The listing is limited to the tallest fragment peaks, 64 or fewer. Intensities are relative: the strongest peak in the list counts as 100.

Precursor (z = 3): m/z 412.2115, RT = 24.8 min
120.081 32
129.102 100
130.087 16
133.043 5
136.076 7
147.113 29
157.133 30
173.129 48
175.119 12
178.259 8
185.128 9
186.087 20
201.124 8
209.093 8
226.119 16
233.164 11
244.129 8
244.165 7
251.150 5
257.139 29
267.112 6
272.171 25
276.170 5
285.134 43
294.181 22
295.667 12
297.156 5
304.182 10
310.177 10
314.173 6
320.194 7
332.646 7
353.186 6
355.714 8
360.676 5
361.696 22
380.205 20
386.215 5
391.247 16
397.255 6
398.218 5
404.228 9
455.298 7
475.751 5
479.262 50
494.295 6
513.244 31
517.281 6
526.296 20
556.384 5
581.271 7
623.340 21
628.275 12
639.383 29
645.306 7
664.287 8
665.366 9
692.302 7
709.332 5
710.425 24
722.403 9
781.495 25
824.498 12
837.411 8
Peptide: HFLDDKGQFK [0.99]
Elemental formula: C57H83N15O16; Calculated mass: 1233.6142 Da; Error: -1.3 ppm; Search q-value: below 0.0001; Neutral mass: 1233.613 Da; Order taken from the database: H1-F2, G7-Q8
Ions assigned:
129.102  y1-H2O
479.262  y4
285.134  b2
120.081  imm F
513.244  b4
257.139  a2
147.113  y1
294.181  y2
361.696  y6 2+
380.205  b3-H2O
130.087  y1-NH3
628.275  b5
295.667  y5-NH3 2+
304.182  y5 2+
404.228  y3-H2O
837.411  y7
353.186  y6-NH3 2+
398.218  b3
276.170  y2-H2O
475.751  y8 2+

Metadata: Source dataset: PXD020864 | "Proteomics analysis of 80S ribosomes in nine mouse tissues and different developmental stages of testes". Sampled organism(s): Mus musculus. Sample details: material: liver; time: adult; extract: 80S ribosome (monosome) proteins. Protease: trypsin. Note that the data were acquired on Orbitrap Fusion Lumos with HCD fragmentation.